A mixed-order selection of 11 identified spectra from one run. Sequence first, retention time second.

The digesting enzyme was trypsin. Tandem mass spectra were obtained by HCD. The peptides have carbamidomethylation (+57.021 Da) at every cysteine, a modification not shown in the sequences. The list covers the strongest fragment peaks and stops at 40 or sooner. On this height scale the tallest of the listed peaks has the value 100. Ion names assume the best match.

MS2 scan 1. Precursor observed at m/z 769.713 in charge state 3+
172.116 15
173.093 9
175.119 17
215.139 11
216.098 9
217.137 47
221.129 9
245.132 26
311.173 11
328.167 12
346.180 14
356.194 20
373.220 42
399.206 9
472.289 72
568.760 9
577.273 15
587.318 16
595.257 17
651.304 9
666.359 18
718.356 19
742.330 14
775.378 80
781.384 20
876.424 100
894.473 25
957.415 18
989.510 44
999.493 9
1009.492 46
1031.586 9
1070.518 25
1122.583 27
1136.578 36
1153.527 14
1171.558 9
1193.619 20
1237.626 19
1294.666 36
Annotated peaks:
| m/z | ion |
|---|---|
| 175.119 | y1 +R |
| 373.220 | y3 +PT |
| 472.289 | y4 +V |
| 587.318 | y5 +D |
| 718.356 | y6 +M |
| 775.378 | y7 +G |
| 876.424 | y8 +T |
| 989.510 | y9 +I |
| 1136.578 | y10 +F |
| 1237.626 | y11 +T |
| 595.257 | b6 |
| 742.330 | b7 +F |
| 957.415 | b9 +TN |
| 1171.558 | b11 +LT |
| 356.194 | y3-NH3 |
| 577.273 | b11-H2O++ |
| 651.304 | b12-NH3++ |
| 215.139 | LT internal |
| 216.098 | TN internal |
Sequence: GNHSAQFTNLTFITGMDVPTR
Confidence in the match: firm, 99%
Eluted at 60.3 min

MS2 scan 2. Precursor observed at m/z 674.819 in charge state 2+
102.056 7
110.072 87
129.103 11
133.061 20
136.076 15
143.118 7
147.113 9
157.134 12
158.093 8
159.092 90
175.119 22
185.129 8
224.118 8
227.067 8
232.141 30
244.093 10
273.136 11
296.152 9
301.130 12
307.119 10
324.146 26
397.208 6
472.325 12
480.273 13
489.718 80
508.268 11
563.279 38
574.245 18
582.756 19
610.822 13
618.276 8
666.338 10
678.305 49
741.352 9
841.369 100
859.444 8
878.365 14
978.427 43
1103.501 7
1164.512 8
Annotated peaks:
| m/z | ion |
|---|---|
| 175.119 | y1 +R |
| 232.141 | y2 +G |
| 563.279 | y5 +TTE |
| 678.305 | y6 +D |
| 841.369 | y7 +Y |
| 978.427 | y8 +H |
| 489.718 | y8++ |
| 1164.512 | y9 +W |
| 582.756 | y9++ |
| 618.276 | y10++ +A |
| 185.129 | b2 +LA |
| 508.268 | b4 +WH |
| 158.093 | y1-NH3 |
| 273.136 | y5-H2O++ |
| 574.245 | y9-NH3++ |
| 157.134 | a2 |
| 480.273 | a4 |
| 296.152 | WH-CO internal |
| 301.130 | HY internal |
| 324.146 | WH internal |
| 102.056 | imm E |
| 110.072 | imm H |
| 136.076 | imm Y |
| 159.092 | imm W |
Sequence: LAWHYDTTEGR
Confidence in the match: firm, 99%
Eluted at 30.1 min

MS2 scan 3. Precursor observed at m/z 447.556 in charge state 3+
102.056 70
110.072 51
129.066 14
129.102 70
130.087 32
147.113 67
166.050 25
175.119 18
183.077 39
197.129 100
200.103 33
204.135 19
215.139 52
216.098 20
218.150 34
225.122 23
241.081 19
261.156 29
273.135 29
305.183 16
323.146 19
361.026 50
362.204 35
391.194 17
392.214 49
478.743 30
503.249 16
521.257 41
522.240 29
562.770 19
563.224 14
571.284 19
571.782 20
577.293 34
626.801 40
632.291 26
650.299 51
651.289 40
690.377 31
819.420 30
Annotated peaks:
| m/z | ion |
|---|---|
| 147.113 | y1 +K |
| 204.135 | y2 +G |
| 261.156 | y3 +G |
| 362.204 | y4 +T |
| 577.293 | y6 +SQ |
| 690.377 | y7 +L |
| 819.420 | y8 +E |
| 478.743 | y9++ +H |
| 571.284 | y11++ +AN |
| 200.103 | b2 +AQ |
| 522.240 | b5 +ANH |
| 651.289 | b6 +E |
| 129.102 | y1-H2O |
| 130.087 | y1-NH3 |
| 562.770 | y11-NH3++ |
| 626.801 | y12-NH3++ |
| 183.077 | b2-NH3 |
| 216.098 | SQ internal |
| 323.146 | ANH internal |
| 102.056 | imm E |
| 110.072 | imm H |
| 571.782 | y11++ 13C |
Sequence: AQANHELSQTGGK
Confidence in the match: firm, 99%
Another precursor seems to contribute: ELEESSAK, charge 2, m/z 446.72; its peaks: y2 218.150, y3 305.183, y4 392.214, y5 521.257, y6 650.299
Eluted at 7.7 min

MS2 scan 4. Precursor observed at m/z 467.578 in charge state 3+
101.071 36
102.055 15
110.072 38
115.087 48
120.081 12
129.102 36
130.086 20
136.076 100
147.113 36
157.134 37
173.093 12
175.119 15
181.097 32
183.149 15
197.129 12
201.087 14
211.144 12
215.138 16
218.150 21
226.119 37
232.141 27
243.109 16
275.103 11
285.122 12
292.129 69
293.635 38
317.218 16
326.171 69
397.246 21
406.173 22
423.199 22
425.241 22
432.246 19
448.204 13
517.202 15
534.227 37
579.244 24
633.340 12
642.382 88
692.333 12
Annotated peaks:
| m/z | ion |
|---|---|
| 147.113 | y1 +K |
| 218.150 | y2 +A |
| 317.218 | y3 +V |
| 432.246 | y4 +D |
| 642.382 | y6 +PL |
| 292.129 | b2 +YQ |
| 406.173 | b3 +N |
| 534.227 | b4 +Q |
| 129.102 | y1-H2O |
| 130.086 | y1-NH3 |
| 425.241 | y8-H2O++ |
| 275.103 | b2-NH3 |
| 517.202 | b4-NH3 |
| 183.149 | PL-CO internal |
| 211.144 | PL internal |
| 226.119 | QP internal |
| 243.109 | QN internal |
| 326.171 | PLD internal |
| 101.071 | imm Q |
| 136.076 | imm Y |
Sequence: YQNQPQPLDVAK
Confidence in the match: firm, 99%
Eluted at 25.3 min

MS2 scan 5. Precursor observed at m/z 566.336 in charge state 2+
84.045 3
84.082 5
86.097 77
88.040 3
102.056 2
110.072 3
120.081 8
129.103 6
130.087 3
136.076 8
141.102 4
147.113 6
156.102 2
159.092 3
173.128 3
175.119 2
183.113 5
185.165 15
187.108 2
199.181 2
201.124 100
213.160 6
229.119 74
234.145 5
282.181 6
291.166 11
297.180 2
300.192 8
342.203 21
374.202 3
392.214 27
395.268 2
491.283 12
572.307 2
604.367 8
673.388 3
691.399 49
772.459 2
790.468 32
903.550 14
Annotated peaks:
| m/z | ion |
|---|---|
| 147.113 | y1 +K |
| 234.145 | y2 +S |
| 291.166 | y3 +G |
| 392.214 | y4 +T |
| 491.283 | y5 +V |
| 604.367 | y6 +L |
| 691.399 | y7 +S |
| 790.468 | y8 +V |
| 903.550 | y9 +L |
| 229.119 | b2 +DL |
| 342.203 | b3 +L |
| 129.103 | y1-H2O |
| 130.087 | y1-NH3 |
| 374.202 | y4-H2O |
| 673.388 | y7-H2O |
| 772.459 | y8-H2O |
| 88.040 | a1 |
| 201.124 | a2 |
| 185.165 | LV-CO internal |
| 187.108 | VS internal |
| 213.160 | LV internal |
| 282.181 | LVS-H2O internal |
| 300.192 | LVS internal |
| 84.082 | imm K-NH3 |
| 86.097 | imm L/I |
Sequence: DLLVSLVTGSK
Confidence in the match: firm, 99%
Eluted at 64.3 min

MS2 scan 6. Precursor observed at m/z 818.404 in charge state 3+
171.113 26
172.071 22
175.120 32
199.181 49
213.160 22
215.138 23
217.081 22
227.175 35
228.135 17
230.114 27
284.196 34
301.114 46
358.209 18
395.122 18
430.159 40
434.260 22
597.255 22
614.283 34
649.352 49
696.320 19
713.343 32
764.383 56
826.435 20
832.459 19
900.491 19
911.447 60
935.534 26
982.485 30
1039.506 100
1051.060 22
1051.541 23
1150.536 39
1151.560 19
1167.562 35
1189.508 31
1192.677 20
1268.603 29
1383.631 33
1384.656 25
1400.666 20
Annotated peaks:
| m/z | ion |
|---|---|
| 434.260 | y4 |
| 649.352 | y6 +SQ |
| 764.383 | y7 +D |
| 911.447 | y8 +F |
| 982.485 | y9 +A |
| 1039.506 | y10 +G |
| 1167.562 | y11 +Q |
| 1268.603 | y12 +T |
| 1383.631 | y13 +D |
| 172.071 | b2 +NG |
| 301.114 | b3 +E |
| 430.159 | b4 +E |
| 614.283 | b6 +IA |
| 713.343 | b7 +V |
| 826.435 | b8 +L |
| 1150.536 | y11-NH3 |
| 597.255 | b6-NH3 |
| 696.320 | b7-NH3 |
| 171.113 | AV internal |
| 199.181 | LL-CO internal |
| 213.160 | VL internal |
| 217.081 | DT internal |
| 227.175 | LL internal |
| 230.114 | TQ internal |
| 284.196 | IAV internal |
Sequence: NGEEIAVLLMDTQGAFDSQSTVK
Confidence in the match: firm, 99%
Eluted at 80.4 min

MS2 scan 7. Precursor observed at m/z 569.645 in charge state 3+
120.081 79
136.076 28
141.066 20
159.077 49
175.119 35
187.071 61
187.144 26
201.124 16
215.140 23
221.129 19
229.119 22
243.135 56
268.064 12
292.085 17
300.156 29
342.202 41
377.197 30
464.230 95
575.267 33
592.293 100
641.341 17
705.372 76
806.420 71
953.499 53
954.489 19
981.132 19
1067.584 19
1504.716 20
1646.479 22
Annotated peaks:
| m/z | ion |
|---|---|
| 175.119 | y1 +R |
| 377.197 | y3 +AM |
| 464.230 | y4 +S |
| 592.293 | y5 +Q |
| 705.372 | y6 +L |
| 806.420 | y7 +T |
| 953.499 | y8 +F |
| 187.071 | b2 +GE |
| 300.156 | b3 +L |
| 575.267 | y5-NH3 |
| 159.077 | a2 |
| 187.144 | TL-CO internal |
| 201.124 | EV-CO internal |
| 215.140 | TL internal |
| 229.119 | EV internal |
| 243.135 | EL internal |
| 342.202 | LEV internal |
| 120.081 | imm F |
Sequence: GELEVLLFTLQSAMR
Confidence in the match: firm, 99%
Eluted at 100.3 min

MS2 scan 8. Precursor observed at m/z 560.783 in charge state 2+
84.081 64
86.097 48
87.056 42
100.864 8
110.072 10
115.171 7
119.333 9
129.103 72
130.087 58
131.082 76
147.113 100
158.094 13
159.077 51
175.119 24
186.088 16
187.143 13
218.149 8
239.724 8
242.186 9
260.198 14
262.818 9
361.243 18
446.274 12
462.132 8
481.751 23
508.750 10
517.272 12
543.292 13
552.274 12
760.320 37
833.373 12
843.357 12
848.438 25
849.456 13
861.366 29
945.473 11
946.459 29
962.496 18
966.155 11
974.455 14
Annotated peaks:
| m/z | ion |
|---|---|
| 147.113 | y1 +K |
| 260.198 | y2 +L |
| 361.243 | y3 +T |
| 848.438 | y7 |
| 962.496 | y8 +N |
| 481.751 | y8++ |
| 517.272 | y9++ +A |
| 159.077 | b2 +SA |
| 760.320 | b7 |
| 861.366 | b8 +T |
| 974.455 | b9 +L |
| 129.103 | y1-H2O |
| 130.087 | y1-NH3 |
| 242.186 | y2-H2O |
| 945.473 | y8-NH3 |
| 508.750 | y9-NH3++ |
| 843.357 | b8-H2O |
| 131.082 | a2 |
| 833.373 | a8 |
| 946.459 | a9 |
| 552.274 | parent-NH3++ |
| 158.094 | AN-CO internal |
| 186.088 | AN internal |
| 84.081 | imm K-NH3 |
| 86.097 | imm L/I |
| 87.056 | imm N |
Sequence: SANTDRDTLK
Confidence in the match: firm, 98%
Eluted at 7.5 min

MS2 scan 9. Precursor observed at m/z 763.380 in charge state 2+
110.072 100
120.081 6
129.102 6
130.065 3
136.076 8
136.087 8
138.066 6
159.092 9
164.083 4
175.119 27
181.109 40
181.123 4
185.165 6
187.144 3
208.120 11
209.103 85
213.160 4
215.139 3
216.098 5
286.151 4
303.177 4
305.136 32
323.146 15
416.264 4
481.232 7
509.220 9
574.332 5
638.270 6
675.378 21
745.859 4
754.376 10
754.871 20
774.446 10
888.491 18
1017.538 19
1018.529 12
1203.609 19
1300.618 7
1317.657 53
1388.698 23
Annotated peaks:
| m/z | ion |
|---|---|
| 175.119 | y1 +R |
| 303.177 | y2 +Q |
| 416.264 | y3 +L |
| 574.332 | y5 +SA |
| 675.378 | y6 +T |
| 774.446 | y7 +V |
| 888.491 | y8 +N |
| 1017.538 | y9 +E |
| 1203.609 | y10 +W |
| 1317.657 | y11 +N |
| 1388.698 | y12 +A |
| 209.103 | b2 +HA |
| 323.146 | b3 +N |
| 509.220 | b4 +W |
| 638.270 | b5 +E |
| 286.151 | y2-NH3 |
| 1300.618 | y11-NH3 |
| 305.136 | b3-H2O |
| 181.109 | a2 |
| 481.232 | a4 |
| 754.376 | parent-H2O++ |
| 754.871 | parent-NH3++ |
| 110.072 | imm H |
| 159.092 | imm W |
Sequence: HANWENVTSALQR
Confidence in the match: firm, 99%
Eluted at 39.3 min

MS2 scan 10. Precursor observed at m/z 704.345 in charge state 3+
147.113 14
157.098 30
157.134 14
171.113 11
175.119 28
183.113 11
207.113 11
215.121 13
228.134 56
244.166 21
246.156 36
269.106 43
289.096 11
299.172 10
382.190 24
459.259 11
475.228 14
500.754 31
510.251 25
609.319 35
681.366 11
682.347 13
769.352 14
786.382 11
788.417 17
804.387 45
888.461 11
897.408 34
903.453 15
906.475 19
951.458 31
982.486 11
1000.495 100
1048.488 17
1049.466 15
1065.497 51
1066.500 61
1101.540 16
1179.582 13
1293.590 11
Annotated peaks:
| m/z | ion |
|---|---|
| 147.113 | y1 +K |
| 244.166 | y2 +P |
| 459.259 | y4 +NT |
| 788.417 | y7 +DTI |
| 903.453 | y8 +D |
| 1000.495 | y9 +P |
| 500.754 | y9++ |
| 1101.540 | y10 +T |
| 269.106 | b2 +MH |
| 382.190 | b3 +I |
| 510.251 | b4 +Q |
| 609.319 | b5 +V |
| 769.352 | b6 +C |
| 897.408 | b7 +Q |
| 982.486 | y9-H2O |
| 289.096 | CQ internal |
Sequence: MHIQVCQLTPDDTINTPK
Confidence in the match: good, 90%
Another precursor seems to contribute: GVAINFVTENDAR, charge 2, m/z 703.36; its peaks: b2 157.098, y1 175.119, b3 228.134, y2 246.156, y4 475.228, y7 804.387, y8 951.458, y9 1065.497
Eluted at 43.1 min

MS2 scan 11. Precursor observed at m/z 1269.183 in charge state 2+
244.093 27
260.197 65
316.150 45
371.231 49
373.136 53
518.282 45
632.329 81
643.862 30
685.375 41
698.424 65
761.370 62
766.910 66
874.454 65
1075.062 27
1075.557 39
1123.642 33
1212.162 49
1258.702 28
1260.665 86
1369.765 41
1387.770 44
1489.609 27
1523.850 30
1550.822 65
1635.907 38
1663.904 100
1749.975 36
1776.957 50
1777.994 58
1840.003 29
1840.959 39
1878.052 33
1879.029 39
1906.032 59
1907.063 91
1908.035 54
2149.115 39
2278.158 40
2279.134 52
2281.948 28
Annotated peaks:
| m/z | ion |
|---|---|
| 260.197 | y2 +LK |
| 518.282 | y4 +EE |
| 632.329 | y5 +N |
| 761.370 | y6 +E |
| 874.454 | y7 +L |
| 316.150 | b3 +DTV |
| 698.424 | b6 +LIR |
| 1123.642 | b10 |
| 643.862 | b11++ +Y |
| 1387.770 | b12 +T |
| 1550.822 | b13 +Y |
| 1663.904 | b14 +I |
| 1906.032 | b16 +LE |
| 2149.115 | b18 +NE |
| 1075.062 | b18++ |
| 2278.158 | b19 +E |
| 371.231 | y3-H2O |
| 1369.765 | b12-H2O |
| 685.375 | b12-H2O++ |
| 766.910 | b13-H2O++ |
| 1635.907 | a14 |
| 1260.665 | parent-NH3++ |
| 244.093 | EN internal |
| 373.136 | ENE internal |
| 1075.557 | b18++ 13C |
Sequence: DTVLIRPQTVYTYILENEELK
Confidence in the match: firm, 99%
Eluted at 78.4 min